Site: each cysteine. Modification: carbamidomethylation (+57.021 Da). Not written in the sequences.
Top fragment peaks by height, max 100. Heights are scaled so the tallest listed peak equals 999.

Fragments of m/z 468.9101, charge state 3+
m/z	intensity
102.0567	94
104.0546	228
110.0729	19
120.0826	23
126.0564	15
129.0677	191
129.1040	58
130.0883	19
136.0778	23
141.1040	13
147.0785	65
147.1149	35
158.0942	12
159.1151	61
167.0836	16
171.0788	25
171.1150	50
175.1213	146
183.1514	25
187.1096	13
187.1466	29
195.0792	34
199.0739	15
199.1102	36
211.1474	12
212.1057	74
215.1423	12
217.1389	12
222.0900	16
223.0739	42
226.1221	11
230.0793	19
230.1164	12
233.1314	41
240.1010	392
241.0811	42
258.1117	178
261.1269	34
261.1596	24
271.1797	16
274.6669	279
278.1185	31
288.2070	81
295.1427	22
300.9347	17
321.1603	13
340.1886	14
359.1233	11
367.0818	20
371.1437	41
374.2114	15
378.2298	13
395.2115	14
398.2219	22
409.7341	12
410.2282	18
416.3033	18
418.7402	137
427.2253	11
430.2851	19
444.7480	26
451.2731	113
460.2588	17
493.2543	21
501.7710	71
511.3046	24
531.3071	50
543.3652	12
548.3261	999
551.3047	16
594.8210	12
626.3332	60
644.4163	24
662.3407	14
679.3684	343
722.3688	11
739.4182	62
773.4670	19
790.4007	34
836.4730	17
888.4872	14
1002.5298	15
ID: ESSVNDEIDKLR
Assignment confidence: fairly high, 90%
Alternative assignments: none
Explained intensity: 12%; Measured neutral mass: 1403.708 Da; Order not shown by the fragments: E1-S2, I8-D9
Peak annotations: 102.06 -> a1, 158.09 -> y1-NH3, 175.12 -> y1, 199.07 -> b2-H2O, 271.18 -> y2-NH3, 288.21 -> y2, 378.23 -> y6-H2O++, 416.30 -> y3, 444.75 -> y7++, 493.25 -> y8-NH3++, 501.77 -> y8++, 551.30 -> y9++, 594.82 -> y10++, 644.42 -> y5, 773.47 -> y6, 888.49 -> y7, 1002.53 -> y8

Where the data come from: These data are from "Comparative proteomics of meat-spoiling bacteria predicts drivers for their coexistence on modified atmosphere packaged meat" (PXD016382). Conditions of this sample: material: bacterial cells; medium: meat simulation medium; time: exponential growth phase. The sample was digested using trypsin. The measurements used Q Exactive HF-X as the mass spectrometer and HCD for fragmentation.